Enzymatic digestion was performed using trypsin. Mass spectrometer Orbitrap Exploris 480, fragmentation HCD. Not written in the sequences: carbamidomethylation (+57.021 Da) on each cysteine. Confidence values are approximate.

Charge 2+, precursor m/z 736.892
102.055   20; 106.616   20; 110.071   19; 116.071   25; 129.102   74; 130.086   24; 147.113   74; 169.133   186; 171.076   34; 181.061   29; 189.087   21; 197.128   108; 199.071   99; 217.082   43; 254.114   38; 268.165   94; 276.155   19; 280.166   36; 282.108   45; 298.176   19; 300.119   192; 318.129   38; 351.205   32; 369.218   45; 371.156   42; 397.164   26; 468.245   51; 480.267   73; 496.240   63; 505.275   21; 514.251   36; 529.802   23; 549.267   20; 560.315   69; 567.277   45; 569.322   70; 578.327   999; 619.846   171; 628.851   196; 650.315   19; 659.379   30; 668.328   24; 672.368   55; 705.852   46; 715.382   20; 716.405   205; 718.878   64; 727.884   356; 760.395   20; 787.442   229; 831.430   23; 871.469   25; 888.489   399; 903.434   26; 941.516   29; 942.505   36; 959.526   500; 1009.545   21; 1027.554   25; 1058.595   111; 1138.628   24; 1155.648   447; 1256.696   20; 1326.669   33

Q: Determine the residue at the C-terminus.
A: Lysine, symbol K.

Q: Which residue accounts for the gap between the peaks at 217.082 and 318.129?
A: Observed 101.047, residue mass 101.048, matched to threonine (T).

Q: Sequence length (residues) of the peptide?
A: 14 residues long.

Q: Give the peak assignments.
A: 578.327: y11^2, 959.526: y9, 1155.648: y11, 888.489: y8, 727.884: precursor-H2O^2, 787.442: y7, 716.405: y6, 628.851: y12^2, 300.119: b3-H2O, 169.133: PV-CO internal, 619.846: y12-H2O^2, 1058.595: y10, 197.128: PV internal, 199.071: b2-H2O, 268.165: PVA internal, 129.102: y1-H2O, 147.113: y1, 480.267: y9^2, 569.322: y11-H2O^2, 560.315: y4, 496.240: b5-H2O, 672.368: y13^2, 567.277: b6-H2O, 217.082: b2, 318.129: b3, 942.505: y9-NH3, 280.166: TPV-H2O internal, 514.251: b5, 1326.669: b13, 659.379: y5, 941.516: y9-H2O, 871.469: y8-NH3, 1138.628: y11-NH3, 668.328: b7-H2O, 130.086: y1-NH3, 529.802: y10^2, 189.087: a2, 1256.696: y12, 102.055: a1, 298.176: TPV internal, 276.155: y2

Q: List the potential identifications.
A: ESTPVATAGVRQEK (high)

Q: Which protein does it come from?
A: Sporulation related domain protein (BILFYP9_00816, A0A6N2RUS6, Bacteroides intestinalis), residues 64 to 77 (other genes whose proteins hold it: 3).

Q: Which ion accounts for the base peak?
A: At m/z 578.327: y11^2, corresponding to the last 11 residues (PVATAGVRQEK), charge 2+.